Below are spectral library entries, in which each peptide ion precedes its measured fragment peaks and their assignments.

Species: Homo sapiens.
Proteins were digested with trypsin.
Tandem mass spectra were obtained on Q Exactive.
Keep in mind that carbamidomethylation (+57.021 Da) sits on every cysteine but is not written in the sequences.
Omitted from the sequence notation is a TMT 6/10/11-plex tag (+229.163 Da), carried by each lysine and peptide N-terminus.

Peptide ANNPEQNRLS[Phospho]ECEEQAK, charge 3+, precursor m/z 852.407
{112.087, 5} = imm. R-NH3
{115.086, 3}
{158.136, 4}
{159.133, 6}
{175.119, 9}
{175.156, 8}
{176.159, 13}
{188.159, 18}
{227.102, 3} = internal PE
{230.170, 100} = tag ion
{248.180, 7}
{254.124, 3}
{273.212, 16} = a1
{301.207, 23} = b1
{345.196, 11}
{355.159, 5} = internal PEQ
{376.275, 31} = y1
{387.255, 5} = a2
{389.705, 3}
{415.249, 24} = b2
{419.240, 7}
{432.280, 3}
{447.312, 21} = y2
{474.316, 3}
{484.272, 4}
{501.298, 20} = a3
{529.293, 43} = b3
{558.342, 7} = y3-NH3
{563.301, 5}
{575.371, 14} = y3
{577.298, 11} = b8^2
{668.351, 6} = b10-H3PO4^2
{686.404, 4} = y4-H2O
{704.413, 11} = y4
{727.394, 7} = a5
{732.873, 3} = b11-H3PO4^2
{755.387, 17} = b5
{813.742, 3}
{814.067, 12}
{819.742, 20} = prec-H3PO4^3
{820.077, 36} = prec-H3PO4^3 isotope
{825.746, 9}
{826.081, 17}
{833.459, 6} = y5
{883.447, 6} = b6
{964.968, 6} = y14-H3PO4^2
{993.485, 9} = y6
{997.485, 6} = b7
{1005.962, 4} = b15-H3PO4^2
{1014.516, 5}
{1022.494, 3}
{1050.987, 3}
{1123.533, 4}
{1136.561, 4} = b8-NH3
{1141.533, 5}
{1142.039, 13}
{1150.050, 6}
{1150.549, 23}
{1159.057, 3}
{1159.554, 8}
{1191.551, 6} = y8-H3PO4
{1304.635, 5} = y9-H3PO4
{1305.638, 6} = y9-H3PO4 isotope
{2142.958, 4}
Match confidence: 99%